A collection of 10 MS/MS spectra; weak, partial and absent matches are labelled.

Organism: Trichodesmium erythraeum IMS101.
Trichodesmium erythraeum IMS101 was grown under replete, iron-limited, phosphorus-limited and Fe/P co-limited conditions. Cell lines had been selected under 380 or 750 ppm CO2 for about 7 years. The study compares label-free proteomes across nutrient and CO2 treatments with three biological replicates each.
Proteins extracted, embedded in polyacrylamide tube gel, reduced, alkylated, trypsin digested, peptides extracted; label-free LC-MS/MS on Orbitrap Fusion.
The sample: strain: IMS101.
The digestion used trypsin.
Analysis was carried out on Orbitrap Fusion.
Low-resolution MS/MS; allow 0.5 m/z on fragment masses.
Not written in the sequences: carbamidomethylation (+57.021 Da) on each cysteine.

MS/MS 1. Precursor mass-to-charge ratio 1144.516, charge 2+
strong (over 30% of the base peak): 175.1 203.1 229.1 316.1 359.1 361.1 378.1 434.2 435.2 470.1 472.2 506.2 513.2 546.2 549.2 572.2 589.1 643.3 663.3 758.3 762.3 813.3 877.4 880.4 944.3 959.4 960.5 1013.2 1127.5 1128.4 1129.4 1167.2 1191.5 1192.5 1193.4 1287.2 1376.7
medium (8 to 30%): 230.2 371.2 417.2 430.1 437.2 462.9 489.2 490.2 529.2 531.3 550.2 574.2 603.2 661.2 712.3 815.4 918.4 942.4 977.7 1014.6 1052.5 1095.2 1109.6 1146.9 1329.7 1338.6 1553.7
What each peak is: 434.2 is y4, 549.2 is y5, 663.3 is y6, 762.3 is y7, 877.4 is y8, 1192.5 is y11, 1553.7 is y14, 203.1 is b2, 1193.4 is b11, 417.2 is y4-17, 531.3 is y5-18, 175.1 is a2
Likeliest peptide: AMFNDGVLTFPAM[+15.9949]N[+0.9840]VNDADTK
Assignment confidence: medium, 80%
Alternatives: another sequence or form, very low, 20%
Observed mass: 2287.017 Da

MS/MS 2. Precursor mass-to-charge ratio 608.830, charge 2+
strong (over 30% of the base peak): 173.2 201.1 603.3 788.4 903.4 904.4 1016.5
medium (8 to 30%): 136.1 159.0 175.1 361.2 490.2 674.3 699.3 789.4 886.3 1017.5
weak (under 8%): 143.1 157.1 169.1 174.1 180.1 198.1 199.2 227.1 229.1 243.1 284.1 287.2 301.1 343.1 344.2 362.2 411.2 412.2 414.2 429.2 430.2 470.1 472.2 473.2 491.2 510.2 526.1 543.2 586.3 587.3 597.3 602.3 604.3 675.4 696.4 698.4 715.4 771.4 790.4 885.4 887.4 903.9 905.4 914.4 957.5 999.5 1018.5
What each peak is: 175.1 is y1, 361.2 is y3, 490.2 is y4, 603.3 is y5, 674.3 is y6, 788.4 is y7, 903.4 is y8, 1016.5 is y9, 201.1 is b2, 429.2 is b4, 543.2 is b5, 157.1 is y1-18, 343.1 is y3-18, 472.2 is y4-18, 771.4 is y7-17, 885.4 is y8-18, 886.3 is y8-17, 999.5 is y9-17, 411.2 is b4-18, 526.1 is b5-17, 597.3 is b6-17, 173.2 is a2, 699.3 is a7, 491.2 is y4 iso1, 604.3 is y5 iso1, 675.4 is y6 iso1, 789.4 is y7 iso1, 887.4 is y8-17 iso1, 1017.5 is y9 iso1
Likeliest peptide: SLIDNALESVR
Assignment confidence: high, 99%
PTMs: none
Protein match: Peptidase S8 and S53, subtilisin, kexin, sedolisin (Tery_2365, Q112I9)
Observed mass: 1215.645 Da
Order not fixed by the main ion series: S1-L2, S9-V10

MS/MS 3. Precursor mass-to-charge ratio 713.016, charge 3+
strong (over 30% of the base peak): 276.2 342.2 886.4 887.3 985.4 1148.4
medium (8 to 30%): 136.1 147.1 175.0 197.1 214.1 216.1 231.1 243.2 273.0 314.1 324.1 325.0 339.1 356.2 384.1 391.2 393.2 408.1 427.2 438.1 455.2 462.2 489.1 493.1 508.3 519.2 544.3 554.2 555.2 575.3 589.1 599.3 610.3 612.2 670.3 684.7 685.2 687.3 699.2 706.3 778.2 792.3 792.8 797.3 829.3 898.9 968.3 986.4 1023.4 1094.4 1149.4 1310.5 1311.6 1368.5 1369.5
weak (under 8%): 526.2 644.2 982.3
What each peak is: 175.0 is y1, 276.2 is y2, 391.2 is y3, 462.2 is y4, 599.3 is y5, 829.3 is y7, 886.4 is y8, 985.4 is y9, 493.1 is y9(2+), 1148.4 is y10, 575.3 is y10(2+), 1311.6 is y11, 1368.5 is y12, 684.7 is y12(2+), 792.8 is y14(2+), 898.9 is y16(2+), 214.1 is b2, 342.2 is b3, 455.2 is b4, 554.2 is b5, 982.3 is b18(2+), 197.1 is b2-17, 324.1 is b3-18, 314.1 is a3, 427.2 is a4, 526.2 is a5, 438.1 is y11(3+) or b4-17, 136.1 is Y immonium, 887.3 is y8 iso1, 986.4 is y9 iso1, 1149.4 is y10 iso1, 1369.5 is y12 iso1
Likeliest peptide: VNQLVSQGYYVGTEHADTR
Assignment confidence: high, 99%
PTMs: none
Protein match: Carboxysome assembly protein CcmM (Tery_3849, Q10XY3)
Observed mass: 2136.026 Da
Order not fixed by the main ion series: V1-N2, S6-Q7, T13-E14

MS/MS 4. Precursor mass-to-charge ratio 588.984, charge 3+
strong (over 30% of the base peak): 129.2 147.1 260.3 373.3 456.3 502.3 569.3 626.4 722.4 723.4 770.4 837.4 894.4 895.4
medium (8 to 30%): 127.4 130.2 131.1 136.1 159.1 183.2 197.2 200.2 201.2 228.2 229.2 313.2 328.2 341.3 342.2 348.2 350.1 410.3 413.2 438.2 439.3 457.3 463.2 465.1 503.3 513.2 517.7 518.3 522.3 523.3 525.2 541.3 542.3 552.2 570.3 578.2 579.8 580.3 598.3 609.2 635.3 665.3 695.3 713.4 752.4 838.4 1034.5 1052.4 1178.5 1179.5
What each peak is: 147.1 is y1, 260.3 is y2, 373.3 is y3, 502.3 is y4, 665.3 is y5, 722.4 is y6, 837.4 is y7, 894.4 is y8, 1052.4 is y10, 228.2 is b2, 341.3 is b3, 456.3 is b4, 569.3 is b5, 626.4 is b6, 713.4 is b7, 770.4 is b8, 522.3 is b11(2+), 1034.5 is y10-18, 1178.5 is y12-18, 438.2 is b4-18, 695.3 is b7-18, 752.4 is b8-18, 513.2 is b11-18(2+), 200.2 is a2, 313.2 is a3, 541.3 is a5, 598.3 is a6, 136.1 is Y immonium, 457.3 is b4 iso1, 503.3 is y4 iso1, 723.4 is y6 iso1, 838.4 is y7 iso1, 895.4 is y8 iso1, 1179.5 is y12-18 iso1
Likeliest peptide: KVLDIGSGTGDGYELLK
Assignment confidence: high, 99%
PTMs: none
Protein match: Methyltransferase type 12 (Tery_1776, Q114N9)
Observed mass: 1763.930 Da
Order not fixed by the main ion series: K1-V2

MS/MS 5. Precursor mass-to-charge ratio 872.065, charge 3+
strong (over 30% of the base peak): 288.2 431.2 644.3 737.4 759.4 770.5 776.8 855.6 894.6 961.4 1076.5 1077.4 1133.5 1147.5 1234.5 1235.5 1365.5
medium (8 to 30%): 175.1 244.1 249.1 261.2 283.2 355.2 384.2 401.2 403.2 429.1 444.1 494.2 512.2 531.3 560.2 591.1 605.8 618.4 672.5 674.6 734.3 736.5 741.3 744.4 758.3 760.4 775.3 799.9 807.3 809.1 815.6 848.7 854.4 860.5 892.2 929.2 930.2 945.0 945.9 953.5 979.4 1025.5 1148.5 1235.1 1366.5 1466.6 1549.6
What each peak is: 175.1 is y1, 288.2 is y2, 403.2 is y3, 531.3 is y4, 644.3 is y5, 759.4 is y6, 961.4 is y8, 1076.5 is y9, 1147.5 is y10, 1234.5 is y11, 1365.5 is y12, 1466.6 is y13, 807.3 is y14(2+), 560.2 is b5, 775.3 is b7, 758.3 is b7-17, 734.3 is b13(2+) or y13(2+), 741.3 is y6-18 or y20-18(3+), 760.4 is y6 iso1, 1077.4 is y9 iso1, 1366.5 is y12 iso1
Likeliest peptide: MDQNANTIIM[+15.9949]TMSADSDDIKDLR
Assignment confidence: high, 98%
PTMs: oxidation on M10
Protein match: Uncharacterized protein (Tery_3816, Q10Y14)
Observed mass: 2613.173 Da
Order not fixed by the main ion series: M1-A5, N6-T7, S16-D17

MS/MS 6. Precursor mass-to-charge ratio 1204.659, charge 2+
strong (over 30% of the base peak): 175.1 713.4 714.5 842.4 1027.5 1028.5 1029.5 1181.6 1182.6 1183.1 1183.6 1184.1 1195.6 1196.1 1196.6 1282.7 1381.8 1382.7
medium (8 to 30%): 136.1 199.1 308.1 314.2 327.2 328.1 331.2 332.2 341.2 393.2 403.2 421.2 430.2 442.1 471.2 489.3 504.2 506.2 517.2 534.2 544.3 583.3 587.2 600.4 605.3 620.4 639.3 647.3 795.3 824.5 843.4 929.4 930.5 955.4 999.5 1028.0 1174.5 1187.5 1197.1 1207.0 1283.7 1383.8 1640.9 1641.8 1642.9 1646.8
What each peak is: 175.1 is y1, 331.2 is y3, 430.2 is y4, 600.4 is y6, 713.4 is y7, 842.4 is y8, 1181.6 is y11, 1282.7 is y12, 1381.8 is y13, 314.2 is b3, 534.2 is b5, 647.3 is b6, 1027.5 is b10, 583.3 is y6-17, 824.5 is y8-18, 517.2 is b5-17, 199.1 is a2, 506.2 is a5, 999.5 is a10, 1196.1 is prec-18(2+), 1196.6 is prec-17(2+), 136.1 is Y immonium, 843.4 is y8 iso1, 1283.7 is y12 iso1, 1382.7 is y13 iso1
Likeliest peptide: LISYGIVSGDVTPIEEIGLVGVR and a sodium ion in place of a proton (+21.982 Da), position not fixed by the fragments
Assignment confidence: fairly high, 90%
Protein match: Phycobilisome protein (Tery_3650, Q10YG0)
Observed mass: 2407.303 Da

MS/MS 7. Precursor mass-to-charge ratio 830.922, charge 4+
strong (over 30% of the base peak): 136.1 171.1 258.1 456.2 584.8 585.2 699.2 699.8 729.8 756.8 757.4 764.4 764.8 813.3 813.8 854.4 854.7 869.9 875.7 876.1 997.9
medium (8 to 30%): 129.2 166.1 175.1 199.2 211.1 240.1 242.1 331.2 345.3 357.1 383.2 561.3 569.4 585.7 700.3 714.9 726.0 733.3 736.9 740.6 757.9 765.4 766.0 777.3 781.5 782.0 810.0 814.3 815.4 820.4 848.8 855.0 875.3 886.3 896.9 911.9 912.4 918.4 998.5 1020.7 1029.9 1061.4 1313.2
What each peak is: 175.1 is y1, 331.2 is y2, 166.1 is y2(2+), 561.3 is y4, 584.8 is y9(2+), 699.2 is y12(2+), 756.8 is y13(2+), 813.8 is y14(2+), 869.9 is y15(2+), 1029.9 is y18(2+), 875.7 is y23(3+), 918.4 is y24(3+), 199.2 is b2, 456.2 is b4, 569.4 is b5, 1020.7 is b9, 848.8 is b15(2+), 997.9 is b27(3+), 171.1 is a2, 136.1 is Y immonium
Likeliest peptide: VVEQLKPLLDKGDM[+15.9949]IIDGGN[+0.9840]SLYEDTERR
Assignment confidence: fairly high, 90%
PTMs: oxidation on M14 and deamidation on N20
Protein match: 6-phosphogluconate dehydrogenase, decarboxylating (Tery_1834, Q114I4)
Observed mass: 3319.659 Da
Order not fixed by the main ion series: E3-Q4, P7-L9, D10-K11, G12-M14, G18-N20, S21-D25, T26-E27

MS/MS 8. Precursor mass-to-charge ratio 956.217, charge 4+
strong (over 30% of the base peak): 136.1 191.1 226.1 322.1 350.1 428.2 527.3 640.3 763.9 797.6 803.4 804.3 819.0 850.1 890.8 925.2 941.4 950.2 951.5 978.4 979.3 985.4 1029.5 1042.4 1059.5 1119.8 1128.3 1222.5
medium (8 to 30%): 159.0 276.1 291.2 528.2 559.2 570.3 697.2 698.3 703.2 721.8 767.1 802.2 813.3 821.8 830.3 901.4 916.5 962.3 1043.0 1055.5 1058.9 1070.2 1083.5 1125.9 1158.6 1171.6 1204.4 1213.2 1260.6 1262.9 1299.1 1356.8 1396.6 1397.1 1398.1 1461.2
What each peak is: 291.2 is y3, 428.2 is y4, 527.3 is y5, 640.3 is y6, 803.4 is y7, 916.5 is y8, 1029.5 is y9, 1356.8 is y12, 985.4 is y18(2+), 1042.4 is y19(2+), 830.3 is y23(3+), 1461.2 is y27(2+), 350.1 is b2, 813.3 is b14(2+), 1397.1 is b25(2+), 322.1 is a2, 1125.9 is y31(3+) or b30-18(3+), 951.5 is prec-18(4+), 136.1 is Y immonium, 159.0 is W immonium, 528.2 is y5 iso1, 804.3 is y7 iso1
Likeliest peptide: YWPKPNNNFGDM[+15.9949]SGNLTRPSTAPDDIIYLVHSGK at M+1
Assignment confidence: fairly high, 85%
Alternatives: YWPKPNN[+0.9840]NFGDM[+15.9949]SGNLTRPSTAPDDIIYLVHSGK, very low, 5%
PTMs: oxidation on M12
Protein match: 4-hydroxybenzoate brominase (decarboxylating) (Tery_3826, Q10Y04)
Observed mass: 3820.839 Da (M+1 peak)
Order not fixed by the main ion series: Y1-W2, P3-N7, N8-D11, M12-G14, T17-A22, P23-D25, S32-K34

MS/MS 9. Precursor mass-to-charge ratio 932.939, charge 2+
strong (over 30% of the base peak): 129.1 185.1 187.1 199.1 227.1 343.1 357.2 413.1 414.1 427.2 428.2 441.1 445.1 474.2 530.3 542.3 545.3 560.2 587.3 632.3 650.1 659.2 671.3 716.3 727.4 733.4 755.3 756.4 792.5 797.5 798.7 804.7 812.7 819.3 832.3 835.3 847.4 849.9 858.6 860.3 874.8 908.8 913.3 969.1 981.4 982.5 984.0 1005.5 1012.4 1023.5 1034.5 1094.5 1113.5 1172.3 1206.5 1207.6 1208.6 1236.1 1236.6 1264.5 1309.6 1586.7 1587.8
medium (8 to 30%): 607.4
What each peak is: 474.2 is y5, 858.6 is y9, 1005.5 is y10, 1207.6 is y12, 860.3 is b8, 199.1 is b2-17, 755.3 is b7-18, 587.3 is y6 or b5, 756.4 is b7-18 iso1
Likeliest peptide: NTHSM[+15.9949]ADSFTVAITTPVG
Assignment confidence: low, 50%
Alternatives: another sequence or form, low, 50%
Observed mass: 1863.863 Da

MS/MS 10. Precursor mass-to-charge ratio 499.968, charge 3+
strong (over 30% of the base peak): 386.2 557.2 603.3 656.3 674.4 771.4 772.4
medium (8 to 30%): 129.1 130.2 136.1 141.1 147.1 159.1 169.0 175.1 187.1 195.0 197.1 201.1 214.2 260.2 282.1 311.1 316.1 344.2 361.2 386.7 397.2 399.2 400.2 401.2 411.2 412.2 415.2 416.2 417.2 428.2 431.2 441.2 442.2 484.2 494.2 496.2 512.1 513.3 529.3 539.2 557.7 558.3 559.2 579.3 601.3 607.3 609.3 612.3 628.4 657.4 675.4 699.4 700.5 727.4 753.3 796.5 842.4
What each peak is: 147.1 is y1, 260.2 is y2, 361.2 is y3, 603.3 is y5, 674.4 is y6, 771.4 is y7, 386.2 is y7(2+), 842.4 is y8, 428.2 is b4, 557.2 is b5, 656.3 is b6, 727.4 is b7, 129.1 is y1-18, 344.2 is y3-17, 311.1 is b3-18, 411.2 is b4-17, 539.2 is b5-18, 214.2 is a2, 400.2 is a4, 529.3 is a5, 675.4 is y6 iso1, 772.4 is y7 iso1
Likeliest peptide: KISVEVAPALETIK
Assignment confidence: high, 99%
PTMs: none
Protein match: Caffeoyl-CoA O-methyltransferase (Tery_2976, Q110E0)
Observed mass: 1496.882 Da
Order not fixed by the main ion series: K1-V4, L10-E11